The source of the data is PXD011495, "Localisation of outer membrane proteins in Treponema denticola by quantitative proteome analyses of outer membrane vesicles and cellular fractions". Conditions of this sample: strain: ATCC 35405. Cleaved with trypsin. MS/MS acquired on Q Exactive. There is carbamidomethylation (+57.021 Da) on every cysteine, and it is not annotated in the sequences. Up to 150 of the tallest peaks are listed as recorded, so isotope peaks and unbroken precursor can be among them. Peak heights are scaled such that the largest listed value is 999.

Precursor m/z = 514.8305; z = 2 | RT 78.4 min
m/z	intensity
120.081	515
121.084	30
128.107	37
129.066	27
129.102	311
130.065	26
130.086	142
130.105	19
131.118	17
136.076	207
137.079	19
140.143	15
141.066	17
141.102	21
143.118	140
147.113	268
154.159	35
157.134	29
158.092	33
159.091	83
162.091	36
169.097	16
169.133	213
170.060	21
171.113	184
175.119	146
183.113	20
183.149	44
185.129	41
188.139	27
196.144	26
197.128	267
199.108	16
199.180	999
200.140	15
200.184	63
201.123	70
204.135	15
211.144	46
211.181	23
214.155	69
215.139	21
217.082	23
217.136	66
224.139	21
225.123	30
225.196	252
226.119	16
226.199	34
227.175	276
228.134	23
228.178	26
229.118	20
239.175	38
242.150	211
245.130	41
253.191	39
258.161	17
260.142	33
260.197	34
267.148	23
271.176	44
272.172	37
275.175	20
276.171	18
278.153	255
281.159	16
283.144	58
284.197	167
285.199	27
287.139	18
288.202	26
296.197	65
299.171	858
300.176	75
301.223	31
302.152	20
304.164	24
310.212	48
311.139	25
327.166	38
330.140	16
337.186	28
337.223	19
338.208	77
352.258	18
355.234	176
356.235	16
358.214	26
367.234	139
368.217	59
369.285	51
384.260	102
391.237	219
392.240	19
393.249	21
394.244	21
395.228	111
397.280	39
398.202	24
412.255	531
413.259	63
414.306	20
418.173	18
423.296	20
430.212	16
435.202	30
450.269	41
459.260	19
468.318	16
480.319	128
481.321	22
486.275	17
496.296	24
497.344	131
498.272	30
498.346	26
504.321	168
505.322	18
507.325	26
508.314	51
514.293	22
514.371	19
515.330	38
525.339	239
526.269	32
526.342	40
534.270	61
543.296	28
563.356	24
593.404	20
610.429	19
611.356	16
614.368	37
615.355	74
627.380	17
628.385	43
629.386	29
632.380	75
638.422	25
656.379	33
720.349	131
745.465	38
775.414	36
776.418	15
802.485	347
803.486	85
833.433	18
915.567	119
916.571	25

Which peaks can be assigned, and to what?
- 147.113: y1 +K
- 278.153: y2 +M
- 391.237: y3 +L
- 504.321: y4 +L
- 632.380: y5 +Q
- 745.465: y6 +L
- 802.485: y7 +G
- 915.567: y8 +L
- 227.175: b2 +IL
- 284.197: b3 +G
- 397.280: b4 +L
- 525.339: b5 +Q
- 638.422: b6 +L
- 129.102: y1-H2O
- 130.086: y1-NH3
- 260.142: y2-H2O
- 615.355: y5-NH3
- 507.325: b5-H2O
- 508.314: b5-NH3
- 199.180: a2
- 369.285: a4
- 497.344: a5
- 610.429: a6
- 299.171: internal GLQ
- 355.234: internal LQL
- 358.214: internal LLM
- 412.255: internal LGLQ
- 468.318: internal LQLL
- 486.275: internal QLLM
- 130.105: y1-H2O iso1
- 200.184: a2 iso1
- 228.178: b2 iso1
- 285.199: b3 iso1
- 300.176: internal GLQ iso1
- 356.235: internal LQL iso1
- 392.240: y3 iso1
- 413.259: internal LGLQ iso1
- 498.346: a5 iso1
- 505.322: y4 iso1
- 526.342: b5 iso1
- 803.486: y7 iso1
- 916.571: y8 iso1

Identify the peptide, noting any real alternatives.
ILGLQLLMK
Estimated confidence: 99%

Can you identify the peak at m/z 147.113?
m/z: 147.113 | Ion: y1 | Description: the last residue (K), charge 1+

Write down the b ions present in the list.
b2, b3, b4, b5 and b6.